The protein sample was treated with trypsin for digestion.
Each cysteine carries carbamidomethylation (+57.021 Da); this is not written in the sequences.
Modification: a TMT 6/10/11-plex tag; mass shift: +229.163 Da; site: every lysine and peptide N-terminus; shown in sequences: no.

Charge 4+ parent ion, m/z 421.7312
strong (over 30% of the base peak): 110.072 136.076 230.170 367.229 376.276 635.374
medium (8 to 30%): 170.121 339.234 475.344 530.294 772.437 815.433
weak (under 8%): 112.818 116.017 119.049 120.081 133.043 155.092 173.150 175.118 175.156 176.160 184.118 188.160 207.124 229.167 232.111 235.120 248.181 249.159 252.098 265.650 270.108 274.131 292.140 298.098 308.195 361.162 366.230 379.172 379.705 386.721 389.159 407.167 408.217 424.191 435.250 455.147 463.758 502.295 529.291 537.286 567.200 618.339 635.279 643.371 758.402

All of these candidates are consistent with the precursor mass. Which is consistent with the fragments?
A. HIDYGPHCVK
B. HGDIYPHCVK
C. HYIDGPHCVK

Candidate C: HYIDGPHCVK. Matches (b and y ions) = 13 for A, 10 for B and 16 for C.

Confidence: 0.99
Peak assignments:
110.072	Imm-H
133.043	Imm-C(cam)
136.076	Imm-Y
184.118	b1 2+
207.124	int. PH-CO
230.170	intact tag
235.120	int. PH
265.650	b2 2+
270.108	int. DGP
292.140	int. GPH
298.098	int. HC
339.234	a1
367.229	b1
376.276	y1
379.705	b4 2+
386.721	y4 2+
407.167	int. DGPH
408.217	b5 2+
435.250	y5 2+
463.758	y6 2+
475.344	y2
502.295	a2
530.294	b2
635.374	y3
643.371	b3
758.402	b4
772.437	y4
815.433	b5